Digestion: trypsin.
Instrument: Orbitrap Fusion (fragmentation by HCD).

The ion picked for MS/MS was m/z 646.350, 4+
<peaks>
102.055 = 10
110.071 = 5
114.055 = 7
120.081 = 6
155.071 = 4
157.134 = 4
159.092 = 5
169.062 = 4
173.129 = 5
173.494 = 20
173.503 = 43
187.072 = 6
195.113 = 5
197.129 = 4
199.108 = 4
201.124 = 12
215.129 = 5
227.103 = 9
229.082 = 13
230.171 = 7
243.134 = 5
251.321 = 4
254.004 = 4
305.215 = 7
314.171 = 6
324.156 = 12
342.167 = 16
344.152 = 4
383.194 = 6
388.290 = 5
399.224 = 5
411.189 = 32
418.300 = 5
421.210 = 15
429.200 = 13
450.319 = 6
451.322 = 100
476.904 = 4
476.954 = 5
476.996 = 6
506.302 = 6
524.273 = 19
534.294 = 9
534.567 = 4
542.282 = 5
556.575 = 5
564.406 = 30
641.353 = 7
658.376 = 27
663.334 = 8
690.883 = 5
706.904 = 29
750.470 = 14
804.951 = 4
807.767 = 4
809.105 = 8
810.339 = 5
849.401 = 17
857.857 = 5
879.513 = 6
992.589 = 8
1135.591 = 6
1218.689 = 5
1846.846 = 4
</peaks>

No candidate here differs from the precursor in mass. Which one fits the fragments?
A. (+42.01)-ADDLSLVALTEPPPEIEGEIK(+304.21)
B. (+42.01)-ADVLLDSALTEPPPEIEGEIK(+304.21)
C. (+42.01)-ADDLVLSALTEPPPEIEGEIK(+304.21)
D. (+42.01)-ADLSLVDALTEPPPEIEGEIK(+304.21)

Answer D: (+42.01)-ADLSLVDALTEPPPEIEGEIK(+304.21).

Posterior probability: 0.99
Marked peaks:
| m/z | ion |
|---|---|
| 451.322 | y1 |
| 411.189 | b4-18 |
| 564.406 | y2 |
| 706.904 | y10^2 |
| 658.376 | y9^2 |
| 524.273 | b5-18 |
| 342.167 | b3 |
| 421.210 | int(EPPP) |
| 750.470 | y4 |
| 429.200 | b4 |
| 229.082 | b2 |
| 324.156 | b3-18 |
| 201.124 | int(LS) |
| 102.055 | Imm-E |
| 227.103 | int(EP) |
| 534.294 | int(PPPEI) |
| 992.589 | y6 |
| 663.334 | int(PPPEIE) |
| 641.353 | b6 |
| 305.215 | whole tag |
| 114.055 | b1 |
| 314.171 | a3 |
| 879.513 | y5 |
| 187.072 | int(DA) |
| 1218.689 | y8 |
| 173.129 | int(LS-28) |
| 243.134 | int(EI) |
| 399.224 | int(LVDA) |
| 542.282 | b5 |
| 195.113 | int(PP) |
| 199.108 | int(EP-28) |